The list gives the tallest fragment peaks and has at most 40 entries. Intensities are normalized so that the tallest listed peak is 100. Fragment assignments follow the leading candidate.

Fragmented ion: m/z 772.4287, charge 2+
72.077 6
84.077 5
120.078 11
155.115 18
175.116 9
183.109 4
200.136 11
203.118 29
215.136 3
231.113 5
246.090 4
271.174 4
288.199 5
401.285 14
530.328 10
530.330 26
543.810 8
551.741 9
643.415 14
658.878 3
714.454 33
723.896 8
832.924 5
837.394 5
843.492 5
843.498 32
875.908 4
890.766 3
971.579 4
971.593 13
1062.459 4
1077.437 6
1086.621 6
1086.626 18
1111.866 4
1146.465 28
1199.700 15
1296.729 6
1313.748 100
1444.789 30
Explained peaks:
mz,ion
175.12,y1 +R
288.20,y2 +L
401.29,y3 +I
530.33,y4 +E
643.42,y5 +L
714.45,y6 +A
843.49,y7 +E
971.59,y8 +K
1086.62,y9 +D
543.81,y9++
1199.70,y10 +L
1313.75,y11 +N
1444.79,y12 +M
231.11,b2 +VM
271.17,y2-NH3
1296.73,y11-NH3
203.12,a2
246.09,int MN
Candidates, best first:
1. VMNLDKEALEILR, firm
Modified residues: none
Theoretical neutral mass: 1542.8440 Da
Matched intensity: 62%
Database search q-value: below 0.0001
Organism: Cuniculiplasma divulgatum
Precursor neutral mass: 1542.843 Da
Residues whose order the peaks leave open: none

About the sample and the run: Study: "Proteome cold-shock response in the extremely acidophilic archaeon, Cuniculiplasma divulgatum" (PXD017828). Organism: Cuniculiplasma divulgatum. Conditions of this sample: strain: S5 (JCM 30642T); material: cells; medium: modified DSMZ medium 88. The peptides result from digestion with trypsin.